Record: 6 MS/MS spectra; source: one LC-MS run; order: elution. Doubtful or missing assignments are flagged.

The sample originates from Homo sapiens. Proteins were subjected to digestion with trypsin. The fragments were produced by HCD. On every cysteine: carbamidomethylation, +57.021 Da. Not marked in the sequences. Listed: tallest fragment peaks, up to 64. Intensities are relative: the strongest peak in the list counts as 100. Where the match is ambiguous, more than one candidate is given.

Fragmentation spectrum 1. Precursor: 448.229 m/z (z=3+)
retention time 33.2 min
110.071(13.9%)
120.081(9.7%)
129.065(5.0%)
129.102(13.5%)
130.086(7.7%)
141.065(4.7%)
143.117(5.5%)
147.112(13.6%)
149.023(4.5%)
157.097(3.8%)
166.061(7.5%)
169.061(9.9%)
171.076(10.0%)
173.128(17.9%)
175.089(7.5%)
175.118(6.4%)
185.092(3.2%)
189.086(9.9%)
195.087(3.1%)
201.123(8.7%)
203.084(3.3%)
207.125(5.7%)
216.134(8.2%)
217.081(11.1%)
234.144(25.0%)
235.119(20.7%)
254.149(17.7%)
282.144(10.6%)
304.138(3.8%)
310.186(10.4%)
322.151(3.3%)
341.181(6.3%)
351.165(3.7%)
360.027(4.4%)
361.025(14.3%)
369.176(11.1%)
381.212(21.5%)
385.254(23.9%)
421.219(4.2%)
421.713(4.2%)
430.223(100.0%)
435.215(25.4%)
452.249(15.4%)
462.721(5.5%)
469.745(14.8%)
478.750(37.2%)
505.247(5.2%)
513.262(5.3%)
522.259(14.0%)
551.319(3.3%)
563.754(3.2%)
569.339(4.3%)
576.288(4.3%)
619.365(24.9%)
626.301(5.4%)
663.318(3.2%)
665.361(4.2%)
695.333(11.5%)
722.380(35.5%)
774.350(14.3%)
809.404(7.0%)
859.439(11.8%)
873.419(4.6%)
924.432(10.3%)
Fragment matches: 147.112: y1+ +K; 234.144: y2+ +S; 381.212: y3+ +F; 452.249: y4+ +A; 551.319: y5+ +V; 665.361: y6+ +N; 722.380: y7+ +G; 859.439: y8+ +H; 430.223: y8++; 478.750: y9++ +P; 129.102: y1-H2O+; 130.086: y1-NH3+; 216.134: y2-H2O+; 421.219: y8-H2O++; 421.713: y8-NH3++; 469.745: y9-H2O++; 513.262: y10-H2O++; 169.061: b2-H2O+; 282.144: b3-H2O+; 369.176: b4-H2O+; 774.350: b8-H2O+; 873.419: b9-H2O+; 157.097: internal SP-CO; 173.128: internal LS-CO; 185.092: internal SP; 195.087: internal HG; 201.123: internal LS; 207.125: internal PH-CO; 235.119: internal PH; 304.138: internal SPH-H2O; 322.151: internal SPH; 505.247: internal PHGNV; 576.288: internal PHGNVA; 110.071: H immonium; 120.081: F immonium
Top candidate: Q[Deamidated]GLSPHGNVAFSK
P(correct): 0.99
Mods: deamidation on Q1; Bonds covered: 9 of 12; Protein: von Willebrand factor C and EGF domain-containing protein (VWCE, Q96DN2)

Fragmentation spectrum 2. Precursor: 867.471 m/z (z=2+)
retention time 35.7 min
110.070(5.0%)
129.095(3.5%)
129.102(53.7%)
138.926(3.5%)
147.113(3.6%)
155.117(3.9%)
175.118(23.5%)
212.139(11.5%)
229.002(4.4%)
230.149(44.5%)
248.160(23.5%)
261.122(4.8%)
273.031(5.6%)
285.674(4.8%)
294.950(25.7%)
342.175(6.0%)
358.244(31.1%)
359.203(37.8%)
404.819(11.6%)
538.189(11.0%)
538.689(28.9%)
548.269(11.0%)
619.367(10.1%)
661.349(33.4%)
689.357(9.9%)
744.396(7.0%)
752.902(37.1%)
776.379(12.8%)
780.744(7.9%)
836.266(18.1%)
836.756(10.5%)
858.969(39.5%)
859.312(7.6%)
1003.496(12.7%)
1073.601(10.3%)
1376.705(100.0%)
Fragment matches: 147.113: y1+ +K; 248.160: y2+ +T; 548.269: y6+; 661.349: y7+ +I; 776.379: y8+ +D; 1003.496: y10+ +QV; 1376.705: y13+ +PYI; 752.902: y14++ +K; 230.149: b2+ +KT; 358.244: b3+ +K; 1073.601: b9+; 129.102: y1-H2O+; 744.396: y14-NH3++; 212.139: b2-H2O+; 858.969: parent-NH3++; 261.122: internal PY
Top candidate: KTKPYIQVDIGGGQ[Deamidated]TK
P(correct): 0.99
Mods: deamidation on Q14; Bonds covered: 8 of 15; Protein: Endoplasmic reticulum chaperone BiP (HSPA5, P11021)

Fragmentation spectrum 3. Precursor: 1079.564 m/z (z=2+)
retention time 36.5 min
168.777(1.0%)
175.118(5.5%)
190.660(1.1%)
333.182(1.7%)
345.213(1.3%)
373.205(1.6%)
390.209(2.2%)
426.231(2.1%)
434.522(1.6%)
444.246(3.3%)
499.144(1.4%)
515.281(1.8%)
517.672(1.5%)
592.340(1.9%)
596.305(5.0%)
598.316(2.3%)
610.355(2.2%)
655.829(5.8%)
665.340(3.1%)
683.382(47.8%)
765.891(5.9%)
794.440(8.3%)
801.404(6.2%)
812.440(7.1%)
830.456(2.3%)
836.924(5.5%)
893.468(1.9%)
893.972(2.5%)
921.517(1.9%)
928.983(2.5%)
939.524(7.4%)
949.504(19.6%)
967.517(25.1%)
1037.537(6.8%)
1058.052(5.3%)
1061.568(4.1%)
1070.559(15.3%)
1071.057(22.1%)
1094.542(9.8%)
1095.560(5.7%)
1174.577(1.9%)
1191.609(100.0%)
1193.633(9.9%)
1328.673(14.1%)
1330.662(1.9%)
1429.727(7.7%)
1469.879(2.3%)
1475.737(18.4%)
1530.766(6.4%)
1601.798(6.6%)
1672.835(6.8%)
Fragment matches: 175.118: y1+ +R; 333.182: y3+ +AS; 390.209: y4+ +G; 683.382: y7+ +PPV; 1037.537: y10+ +PQ[Deamidated]Q; 1094.542: y11+ +G; 1191.609: y12+ +P; 596.305: y12++; 1328.673: y13+ +H; 1429.727: y14+ +T; 1530.766: y15+ +T; 765.891: y15++; 1601.798: y16+ +A; 801.404: y16++; 1672.835: y17+ +A; 836.924: y17++; 893.468: y18++ +L; 928.983: y19++ +A; 373.205: b4+; 830.456: b9+; 967.517: b10+ +H; 1475.737: b15+; 1174.577: y12-NH3+; 655.829: y13-H2O++; 610.355: b7-H2O+; 812.440: b9-H2O+; 949.504: b10-H2O+; 1330.662: b14-NH3+; 665.340: b14-H2O++; 345.213: a4+; 939.524: a10+; 1070.559: parent-H2O++; 1071.057: parent-NH3++; 893.972: y18++ 13C
Top candidate: LSTALAATTHPGPQ[Deamidated]QPPVGASR
P(correct): 0.55
Close rivals: LSTALAATTHPGPQQ[Deamidated]PPVGASR, 0.40
Positional isomers that this scan does not fully resolve.
Protein: von Willebrand factor C and EGF domain-containing protein (VWCE, Q96DN2)

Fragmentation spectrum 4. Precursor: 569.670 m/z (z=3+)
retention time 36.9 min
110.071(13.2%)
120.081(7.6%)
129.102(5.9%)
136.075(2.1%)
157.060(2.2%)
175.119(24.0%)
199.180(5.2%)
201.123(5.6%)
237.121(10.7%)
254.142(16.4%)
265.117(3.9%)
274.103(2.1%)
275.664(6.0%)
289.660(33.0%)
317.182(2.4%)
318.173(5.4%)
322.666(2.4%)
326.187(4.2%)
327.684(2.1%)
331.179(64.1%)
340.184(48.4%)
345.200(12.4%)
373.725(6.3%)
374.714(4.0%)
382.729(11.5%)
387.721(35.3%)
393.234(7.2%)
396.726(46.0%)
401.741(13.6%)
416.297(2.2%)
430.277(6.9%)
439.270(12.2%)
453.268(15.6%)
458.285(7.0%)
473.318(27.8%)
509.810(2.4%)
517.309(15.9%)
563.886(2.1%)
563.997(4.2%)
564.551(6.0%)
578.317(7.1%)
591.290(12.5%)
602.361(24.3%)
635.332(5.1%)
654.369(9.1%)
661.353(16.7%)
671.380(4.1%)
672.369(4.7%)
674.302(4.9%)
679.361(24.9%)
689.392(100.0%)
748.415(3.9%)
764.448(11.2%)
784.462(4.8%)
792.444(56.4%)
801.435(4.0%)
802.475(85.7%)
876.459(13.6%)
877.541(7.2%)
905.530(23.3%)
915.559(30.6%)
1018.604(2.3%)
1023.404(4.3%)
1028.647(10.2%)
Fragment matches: 175.119: y1+ +R; 416.297: y3+ +LK; 473.318: y4+ +G; 602.361: y5+ +E; 689.392: y6+ +S; 345.200: y6++; 802.475: y7+ +L; 401.741: y7++; 915.559: y8+ +I; 458.285: y8++; 1028.647: y9+ +L; 393.234: b3+ +RVH; 254.142: b4++ +N; 578.317: b5+ +A; 289.660: b5++; 679.361: b6+ +T; 340.184: b6++; 792.444: b7+ +L; 396.726: b7++; 905.530: b8+ +I; 453.268: b8++; 1018.604: b9+ +L; 509.810: b9++; 671.380: y6-H2O+; 672.369: y6-NH3+; 784.462: y7-H2O+; 120.081: b2-NH3++; 661.353: b6-H2O+; 331.179: b6-H2O++; 387.721: b7-H2O++; 764.448: a7+; 563.997: parent-NH3+++; 201.123: internal LS; 274.103: internal SEG; 110.071: H immonium
Top candidate: RVHNATLILSEGLKR
P(correct): 0.99
Mods: none; Bonds covered: 11 of 14; Protein: Glycine dehydrogenase (decarboxylating), mitochondrial (GLDC, P23378)

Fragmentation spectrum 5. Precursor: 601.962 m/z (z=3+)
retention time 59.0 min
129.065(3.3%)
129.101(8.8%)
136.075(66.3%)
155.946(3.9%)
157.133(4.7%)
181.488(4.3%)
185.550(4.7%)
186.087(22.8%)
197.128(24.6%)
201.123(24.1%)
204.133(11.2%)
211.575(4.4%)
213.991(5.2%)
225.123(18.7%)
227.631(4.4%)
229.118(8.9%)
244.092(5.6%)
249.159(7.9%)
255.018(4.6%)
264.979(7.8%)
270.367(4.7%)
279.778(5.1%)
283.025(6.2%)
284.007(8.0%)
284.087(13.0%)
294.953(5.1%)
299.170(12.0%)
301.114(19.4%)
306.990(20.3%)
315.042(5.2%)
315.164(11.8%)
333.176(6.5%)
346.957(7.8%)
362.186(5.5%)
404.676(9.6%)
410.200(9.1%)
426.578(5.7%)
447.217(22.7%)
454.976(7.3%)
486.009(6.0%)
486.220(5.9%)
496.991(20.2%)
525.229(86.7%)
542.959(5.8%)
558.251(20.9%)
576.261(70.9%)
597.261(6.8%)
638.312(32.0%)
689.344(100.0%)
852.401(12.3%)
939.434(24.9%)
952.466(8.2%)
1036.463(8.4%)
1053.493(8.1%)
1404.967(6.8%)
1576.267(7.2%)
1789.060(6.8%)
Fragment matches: 204.133: y2+ +GK; 333.176: y3+ +E; 447.217: y4+ +N; 576.261: y5+ +E; 689.344: y6+ +I; 852.401: y7+ +Y; 939.434: y8+ +S; 225.123: b2+ +[Gln->pyro-Glu]-QL; 410.200: b4+ +GQ; 525.229: b5+ +D; 638.312: b6+ +L; 952.466: b9+ +LNS; 129.101: y1-H2O+; 315.164: y3-H2O+; 558.251: y5-H2O+; 1036.463: y9-NH3+; 197.128: a2+; 186.087: internal GQ; 201.123: internal DL-CO; 229.118: internal DL; 244.092: internal QD; 299.170: internal LGQ; 301.114: internal GQD; 486.220: internal IENE; 136.075: Y immonium
Top candidate: [Gln->pyro-Glu]-QLGQDLLNSYIENEGK
P(correct): 0.99
Mods: cyclisation to pyroglutamate on the N-terminus; Bonds covered: 11 of 15; Protein: Heat shock 70 kDa protein 4L (HSPA4L, O95757)

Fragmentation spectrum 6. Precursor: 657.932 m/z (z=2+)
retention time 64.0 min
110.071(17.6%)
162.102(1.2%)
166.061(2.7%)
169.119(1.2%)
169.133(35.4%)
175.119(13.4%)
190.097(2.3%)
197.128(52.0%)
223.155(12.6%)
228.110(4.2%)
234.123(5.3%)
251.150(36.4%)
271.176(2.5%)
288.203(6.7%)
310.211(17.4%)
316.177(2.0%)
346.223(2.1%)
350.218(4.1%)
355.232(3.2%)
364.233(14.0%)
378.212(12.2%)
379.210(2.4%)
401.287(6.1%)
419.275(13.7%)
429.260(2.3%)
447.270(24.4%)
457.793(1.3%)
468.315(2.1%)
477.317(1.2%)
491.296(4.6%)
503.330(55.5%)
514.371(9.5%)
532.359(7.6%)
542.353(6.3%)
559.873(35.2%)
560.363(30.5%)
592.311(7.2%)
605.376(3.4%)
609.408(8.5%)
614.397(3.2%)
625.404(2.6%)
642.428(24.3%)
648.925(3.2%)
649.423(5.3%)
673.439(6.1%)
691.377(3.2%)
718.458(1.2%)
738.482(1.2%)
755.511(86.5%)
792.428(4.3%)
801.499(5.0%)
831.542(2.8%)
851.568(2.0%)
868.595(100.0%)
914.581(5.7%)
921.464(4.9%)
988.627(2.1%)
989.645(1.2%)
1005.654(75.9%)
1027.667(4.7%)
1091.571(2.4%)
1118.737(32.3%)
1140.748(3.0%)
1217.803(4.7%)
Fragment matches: 175.119: y1+ +R; 288.203: y2+ +L; 401.287: y3+ +L; 514.371: y4+ +L; 642.428: y5+ +Q; 755.511: y6+ +L; 868.595: y7+ +L; 1005.654: y8+ +H; 503.330: y8++; 1118.737: y9+ +L; 559.873: y9++; 1217.803: y10+ +V; 609.408: y10++; 197.128: b2+ +PV; 310.211: b3+ +L; 447.270: b4+ +H; 673.439: b6+ +LL; 801.499: b7+ +Q; 914.581: b8+ +L; 457.793: b8++; 1027.667: b9+ +L; 1140.748: b10+ +L; 271.176: y2-NH3+; 625.404: y5-NH3+; 738.482: y6-NH3+; 851.568: y7-NH3+; 988.627: y8-NH3+; 429.260: b4-H2O+; 169.133: a2+; 419.275: a4+; 648.925: parent-H2O++; 649.423: parent-NH3++; 223.155: internal LH-CO; 251.150: internal LH; 350.218: internal VLH; 355.232: internal LLQ; 364.233: internal LHL; 468.315: internal LLQL; 477.317: internal LHLL; 110.071: H immonium
Top candidate: PVLHLLQLLLR
P(correct): 0.99
Mods: none; Bonds covered: 10 of 10; Protein: von Willebrand factor C and EGF domain-containing protein (VWCE, Q96DN2)